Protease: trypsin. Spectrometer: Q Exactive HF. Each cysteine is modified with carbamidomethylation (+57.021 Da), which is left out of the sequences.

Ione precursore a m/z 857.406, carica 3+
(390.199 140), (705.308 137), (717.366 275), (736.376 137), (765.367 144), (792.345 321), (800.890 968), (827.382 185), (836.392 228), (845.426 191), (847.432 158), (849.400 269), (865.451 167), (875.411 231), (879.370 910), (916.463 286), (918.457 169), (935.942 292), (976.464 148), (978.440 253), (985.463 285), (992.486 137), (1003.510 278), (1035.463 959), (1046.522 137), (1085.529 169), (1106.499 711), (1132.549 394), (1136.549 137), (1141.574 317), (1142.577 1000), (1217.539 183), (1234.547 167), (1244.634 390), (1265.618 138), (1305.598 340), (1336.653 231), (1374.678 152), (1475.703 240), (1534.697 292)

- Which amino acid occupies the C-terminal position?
  That is lysine (K).

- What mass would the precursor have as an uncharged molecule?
  In daltons, 2569.196, from (m/z − 1.00728) × 3.

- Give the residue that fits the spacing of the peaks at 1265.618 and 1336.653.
  gap=71.035; residue=alanine (A); residue mass=71.037

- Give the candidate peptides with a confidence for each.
  AAEESLVAQHTQAQAGVSSAEDAGDK
How sure: 0.99

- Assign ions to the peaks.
  390.199 is y4, 705.308 is y7, 792.345 is y8, 827.382 is y17-H2O++, 836.392 is y17++, 879.370 is y9, 935.942 is y19++, 976.464 is y20-H2O++, 978.440 is y10, 985.463 is y20++, 1035.463 is y11, 1085.529 is y22++, 1106.499 is y12, 1217.539 is y13-NH3, 1234.547 is y13, 1265.618 is b12, 1305.598 is y14, 1336.653 is b13, 1534.697 is y16

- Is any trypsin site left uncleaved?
  Missed sites: 0.

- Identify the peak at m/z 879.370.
  m/z 879.370 is labelled y9, which refers to the last 9 residues (SSAEDAGDK), charge 1+.

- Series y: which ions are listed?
  y4, y7, y8, y9, y10, y11, y12, y13, y14, y16, y17, y19, y20 and y22.

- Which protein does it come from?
  AP2 domain transcription factor AP2XI-3 (TGVEG_310950, A0A125YGP5, Toxoplasma gondii), residues 1217 to 1242; it is shared, with other genes numbering 1.